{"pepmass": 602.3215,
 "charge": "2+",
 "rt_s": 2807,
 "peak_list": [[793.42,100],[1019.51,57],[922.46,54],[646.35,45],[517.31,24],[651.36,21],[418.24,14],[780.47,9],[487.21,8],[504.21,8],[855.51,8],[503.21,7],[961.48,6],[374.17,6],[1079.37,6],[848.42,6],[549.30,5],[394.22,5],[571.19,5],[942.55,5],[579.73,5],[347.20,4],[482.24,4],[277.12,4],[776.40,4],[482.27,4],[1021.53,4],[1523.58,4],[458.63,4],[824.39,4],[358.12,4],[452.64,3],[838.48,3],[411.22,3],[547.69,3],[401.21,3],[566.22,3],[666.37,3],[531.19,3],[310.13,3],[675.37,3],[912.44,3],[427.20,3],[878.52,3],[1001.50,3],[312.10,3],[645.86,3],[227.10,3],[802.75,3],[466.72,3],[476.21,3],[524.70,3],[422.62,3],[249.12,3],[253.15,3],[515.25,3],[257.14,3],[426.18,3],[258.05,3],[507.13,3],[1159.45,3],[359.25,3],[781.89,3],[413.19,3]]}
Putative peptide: LAPEFEVAATR (prob. 99%)
Mods: none
Share of listed intensity explained: 60%
Backbone bonds with an ion: 7 of 10
Matched peaks: 227.10 -> internal PE, 277.12 -> internal EF, 347.20 -> y3, 374.17 -> internal PEF, 401.21 -> y4-NH3, 411.22 -> b4, 418.24 -> y4, 503.21 -> internal PEFE, 517.31 -> y5, 646.35 -> y6, 793.42 -> y7, 922.46 -> y8, 1001.50 -> y9-H2O, 1019.51 -> y9

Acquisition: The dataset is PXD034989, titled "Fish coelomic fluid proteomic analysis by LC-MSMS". Proteins were subjected to digestion with trypsin. Instrument used: timsTOF Pro.